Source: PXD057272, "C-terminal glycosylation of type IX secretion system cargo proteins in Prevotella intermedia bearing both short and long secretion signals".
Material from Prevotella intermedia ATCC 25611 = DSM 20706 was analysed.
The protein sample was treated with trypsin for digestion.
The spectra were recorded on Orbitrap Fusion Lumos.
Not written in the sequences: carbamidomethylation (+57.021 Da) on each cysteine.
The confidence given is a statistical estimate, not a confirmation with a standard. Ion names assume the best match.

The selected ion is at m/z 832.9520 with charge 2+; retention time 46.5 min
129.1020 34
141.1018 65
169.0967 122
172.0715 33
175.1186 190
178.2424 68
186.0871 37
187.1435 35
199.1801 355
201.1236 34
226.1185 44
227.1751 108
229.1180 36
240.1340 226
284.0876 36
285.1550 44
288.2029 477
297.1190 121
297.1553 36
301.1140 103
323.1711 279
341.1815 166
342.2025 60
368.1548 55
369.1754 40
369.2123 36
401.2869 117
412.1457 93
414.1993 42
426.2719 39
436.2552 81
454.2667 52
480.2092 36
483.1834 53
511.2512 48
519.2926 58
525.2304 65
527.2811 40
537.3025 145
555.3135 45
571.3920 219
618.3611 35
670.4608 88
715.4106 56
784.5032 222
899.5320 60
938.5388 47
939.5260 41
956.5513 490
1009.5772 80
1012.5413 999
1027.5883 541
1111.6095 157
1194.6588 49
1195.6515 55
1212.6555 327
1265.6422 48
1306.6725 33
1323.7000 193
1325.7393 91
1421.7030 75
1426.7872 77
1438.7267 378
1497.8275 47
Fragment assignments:
175.12,y1 +R
288.20,y2 +L
401.29,y3 +L
571.39,y5 +GL
670.46,y6 +V
784.50,y7 +N
899.53,y8 +D
956.55,y9 +G
1027.59,y10 +A
1323.70,y13 +E(-18.01)GQ
1438.73,y14 +D
227.18,b2 +LL
342.20,b3 +D
938.54,y9-H2O
939.53,y9-NH3
1009.58,y10-H2O
1194.66,y12-H2O
1195.65,y12-NH3
1306.67,y13-NH3
1421.70,y14-NH3
199.18,a2
186.09,internal GQ
201.12,internal LD-CO
229.12,internal LD
284.09,internal DE(-18.01)G
297.12,internal E(-18.01)GQ
368.15,internal E(-18.01)GQA
412.15,internal DE(-18.01)GQ
Top candidate: LLDE(-18.01)GQAGDNVGLLLR [0.90]
Formula: C72H121N21O24; Calculated mass: 1663.8893 Da; Precursor mass error: +0.1 ppm; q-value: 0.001; Source protein: Elongation factor Tu (tuf, A0A2G9IHV0); Location: 266-281; Species: Prevotella intermedia; Observed mass: 1663.889 Da; Order taken from the database: E4-Q6, G12-L13